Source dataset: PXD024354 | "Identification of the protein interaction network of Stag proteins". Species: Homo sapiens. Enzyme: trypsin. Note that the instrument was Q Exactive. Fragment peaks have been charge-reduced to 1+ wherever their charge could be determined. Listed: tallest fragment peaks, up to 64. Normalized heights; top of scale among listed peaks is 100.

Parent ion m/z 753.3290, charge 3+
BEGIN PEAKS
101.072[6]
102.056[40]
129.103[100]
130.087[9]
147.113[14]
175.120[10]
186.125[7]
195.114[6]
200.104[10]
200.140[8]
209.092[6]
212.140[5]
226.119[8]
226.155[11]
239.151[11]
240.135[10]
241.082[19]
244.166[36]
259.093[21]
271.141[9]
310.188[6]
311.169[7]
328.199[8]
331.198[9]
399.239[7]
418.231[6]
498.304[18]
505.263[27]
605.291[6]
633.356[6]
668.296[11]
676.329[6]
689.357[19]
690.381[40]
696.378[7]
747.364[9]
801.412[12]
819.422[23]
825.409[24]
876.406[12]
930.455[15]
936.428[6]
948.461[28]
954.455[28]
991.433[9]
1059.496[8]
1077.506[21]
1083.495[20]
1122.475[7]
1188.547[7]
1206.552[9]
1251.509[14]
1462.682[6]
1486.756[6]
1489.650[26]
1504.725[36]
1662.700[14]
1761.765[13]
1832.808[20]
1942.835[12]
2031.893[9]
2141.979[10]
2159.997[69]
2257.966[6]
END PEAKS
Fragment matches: 147.113 is y1 +K | 244.166 is y2 +P | 331.198 is y3 +S | 418.231 is y4 +S | 505.263 is y5 +S | 633.356 is y6 +K | 690.381 is y7 +G | 819.422 is y8 +E | 948.461 is y9 +E | 1077.506 is y10 +E | 1206.552 is y11 +E | 668.296 is y12²⁺ +E | 200.140 is b2 +KA | 328.199 is b3 +Q | 399.239 is b4 +A | 498.304 is b5 +V | 129.103 is y1-H2O | 130.087 is y1-NH3 | 226.155 is y2-H2O | 801.412 is y8-H2O | 930.455 is y9-H2O | 1059.496 is y10-H2O | 1188.547 is y11-H2O | 1662.700 is y15-H3PO4 | 1761.765 is y16-H3PO4 | 1832.808 is y17-H3PO4 | 2031.893 is y19-H3PO4 | 310.188 is b3-H2O | 311.169 is b3-NH3 | 825.409 is b8-H3PO4 | 954.455 is b9-H3PO4 | 1083.495 is b10-H3PO4 | 2257.966 is parent | 186.125 is internal GK | 200.104 is internal AQ | 241.082 is internal EE-H2O | 259.093 is internal EE | 271.141 is internal AQA | 101.072 is Q immonium | 102.056 is E immonium
Candidate: KAQAVS[Phospho]EEEEEEEGKSSSPK
Match probability: 0.95
Close rivals: -
Modified residues: phosphorylation on S6
Monoisotopic mass: 2256.9635 Da
Precursor error: +0.7 ppm
Share of listed intensity explained: 69%
Bonds covered: 16 of 19
Species: Homo sapiens
Precursor neutral mass: 2256.965 Da
Stretches of unproven order: K1-A2, S6-E8